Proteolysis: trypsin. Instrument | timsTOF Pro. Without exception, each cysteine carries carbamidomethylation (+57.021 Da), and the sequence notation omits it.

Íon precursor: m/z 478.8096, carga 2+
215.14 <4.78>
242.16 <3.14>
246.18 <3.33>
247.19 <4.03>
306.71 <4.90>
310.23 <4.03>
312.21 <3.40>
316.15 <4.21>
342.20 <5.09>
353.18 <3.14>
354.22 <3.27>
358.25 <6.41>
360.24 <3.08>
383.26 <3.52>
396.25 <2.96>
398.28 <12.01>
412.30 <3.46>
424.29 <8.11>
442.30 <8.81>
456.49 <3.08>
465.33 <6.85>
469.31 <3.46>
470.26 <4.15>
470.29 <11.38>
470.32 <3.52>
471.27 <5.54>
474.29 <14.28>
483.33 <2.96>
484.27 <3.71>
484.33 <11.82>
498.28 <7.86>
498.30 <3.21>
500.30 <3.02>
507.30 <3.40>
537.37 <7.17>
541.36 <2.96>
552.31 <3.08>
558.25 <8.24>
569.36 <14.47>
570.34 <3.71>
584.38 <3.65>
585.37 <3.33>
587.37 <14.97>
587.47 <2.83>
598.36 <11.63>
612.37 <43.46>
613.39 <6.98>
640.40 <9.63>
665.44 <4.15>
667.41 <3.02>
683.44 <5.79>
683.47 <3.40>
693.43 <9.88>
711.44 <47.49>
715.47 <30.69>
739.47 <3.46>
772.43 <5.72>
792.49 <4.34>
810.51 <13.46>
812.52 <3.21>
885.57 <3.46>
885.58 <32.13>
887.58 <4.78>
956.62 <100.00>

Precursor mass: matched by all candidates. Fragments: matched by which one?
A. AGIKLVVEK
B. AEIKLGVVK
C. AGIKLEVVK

C, sequence AGIKLEVVK. Matched b and y ions by option: 8 for A, 5 for B and 10 for C.

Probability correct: 99%
Identified fragments: 956.62 = prec | 711.44 = b7 | 612.37 = b6 | 885.58 = y8 | 715.47 = y6 | 587.37 = y5 | 569.36 = y5-18 | 474.29 = y4 | 810.51 = b8 | 470.29 = prec-17^2 | 693.43 = b7-18 | 683.44 = a7 | 792.49 = b8-18 | 584.38 = a6 | 246.18 = y2 | 242.16 = b5^2 | 483.33 = b5